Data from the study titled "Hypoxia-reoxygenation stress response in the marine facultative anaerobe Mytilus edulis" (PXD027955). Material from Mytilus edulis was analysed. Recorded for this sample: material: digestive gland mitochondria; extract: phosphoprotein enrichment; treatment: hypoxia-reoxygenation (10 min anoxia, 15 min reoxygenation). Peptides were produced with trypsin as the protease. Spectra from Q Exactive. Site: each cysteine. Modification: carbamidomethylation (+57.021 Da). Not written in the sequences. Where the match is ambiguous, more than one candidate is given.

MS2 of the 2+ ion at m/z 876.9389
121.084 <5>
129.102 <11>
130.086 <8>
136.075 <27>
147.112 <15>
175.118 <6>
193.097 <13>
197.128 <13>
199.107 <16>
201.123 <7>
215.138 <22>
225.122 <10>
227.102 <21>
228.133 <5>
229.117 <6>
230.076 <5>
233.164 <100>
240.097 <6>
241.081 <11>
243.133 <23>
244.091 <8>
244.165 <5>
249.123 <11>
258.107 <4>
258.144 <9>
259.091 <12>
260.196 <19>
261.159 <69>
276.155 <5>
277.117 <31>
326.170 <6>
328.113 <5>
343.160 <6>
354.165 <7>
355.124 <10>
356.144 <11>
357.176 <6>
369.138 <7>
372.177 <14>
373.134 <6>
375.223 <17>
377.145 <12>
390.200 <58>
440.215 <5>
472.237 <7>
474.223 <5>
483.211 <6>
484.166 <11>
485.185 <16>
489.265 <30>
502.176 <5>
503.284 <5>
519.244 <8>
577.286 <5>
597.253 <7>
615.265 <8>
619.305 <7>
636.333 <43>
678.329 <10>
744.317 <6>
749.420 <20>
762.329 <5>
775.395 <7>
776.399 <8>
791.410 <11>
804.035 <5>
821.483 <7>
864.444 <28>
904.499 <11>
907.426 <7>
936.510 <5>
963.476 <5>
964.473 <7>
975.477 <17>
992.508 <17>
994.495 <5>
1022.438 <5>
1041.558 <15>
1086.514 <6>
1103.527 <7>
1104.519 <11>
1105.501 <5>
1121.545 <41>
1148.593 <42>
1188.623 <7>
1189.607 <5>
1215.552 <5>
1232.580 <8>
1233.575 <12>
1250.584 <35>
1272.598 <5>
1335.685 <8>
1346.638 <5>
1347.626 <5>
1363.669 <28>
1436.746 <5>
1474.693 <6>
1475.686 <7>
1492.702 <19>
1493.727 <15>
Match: LFELEEQDLFNDLK
Est. probability: 0.99
Mods: none
Monoisotopic mass: 1751.8618 Da
Error: +0.8 ppm
Share of listed intensity explained: 67%
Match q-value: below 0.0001
Observed mass: 1751.863 Da
Order not shown by the fragments: L1-F2
Marked peaks:
129.102: y1-H2O
130.086: y1-NH3
147.112: y1
201.123: internal DL-CO
215.138: internal EL-CO
225.122: internal EL-H2O
229.117: internal DL
230.076: internal ND
233.164: a2
240.097: internal EQ-H2O
241.081: internal EE-H2O
243.133: internal EL
244.091: internal QD
249.123: internal FE-CO
258.107: internal EQ
259.091: internal EE
260.196: y2
261.159: b2
277.117: internal FE
343.160: internal NDL
354.165: internal ELE-H2O
355.124: internal EQD-H2O
357.176: internal QDL
372.177: internal ELE
373.134: internal EQD
375.223: y3
377.145: internal FND
390.200: b3
472.237: y4-NH3
489.265: y4
502.176: internal EEQD
503.284: b4
519.244: internal FELE
619.305: y5-NH3
636.333: y5
749.420: y6
864.444: y7
975.477: y8-NH3
992.508: y8
1103.527: y9-H2O
1104.519: y9-NH3
1121.545: y9
1232.580: y10-H2O
1233.575: y10-H2O iso1
1250.584: y10
1346.638: y11-NH3
1363.669: y11
1474.693: y12-H2O
1475.686: y12-H2O iso1
1492.702: y12